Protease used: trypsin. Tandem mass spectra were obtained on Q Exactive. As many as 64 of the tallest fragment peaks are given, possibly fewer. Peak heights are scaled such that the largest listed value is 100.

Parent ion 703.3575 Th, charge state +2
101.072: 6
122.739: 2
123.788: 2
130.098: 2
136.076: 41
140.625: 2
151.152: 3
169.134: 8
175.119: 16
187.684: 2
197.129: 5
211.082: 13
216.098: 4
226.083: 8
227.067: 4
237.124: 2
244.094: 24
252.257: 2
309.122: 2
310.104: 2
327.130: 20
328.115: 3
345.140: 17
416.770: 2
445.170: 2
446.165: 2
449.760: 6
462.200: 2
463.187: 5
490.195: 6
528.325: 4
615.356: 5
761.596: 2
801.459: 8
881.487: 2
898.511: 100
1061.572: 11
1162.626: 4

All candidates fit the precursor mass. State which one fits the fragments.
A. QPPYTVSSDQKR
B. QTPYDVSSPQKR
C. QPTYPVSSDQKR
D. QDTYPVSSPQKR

D fits best. Matched b and y fragment ions: 1 for A, 4 for B, 1 for C and 10 for D.

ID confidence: very strong
Peak assignments:
898.511,y8
136.076,imm(Y)
244.094,b2
327.130,b3-H2O
345.140,b3
175.119,y1
1061.572,y9
226.083,b2-H2O
801.459,y7
169.134,int PV-CO
101.072,a1
490.195,b4-H2O
449.760,y8^2+
615.356,y5
197.129,int PV
227.067,b2-NH3
1162.626,y10
216.098,a2
528.325,y4
328.115,b3-NH3
881.487,y8-NH3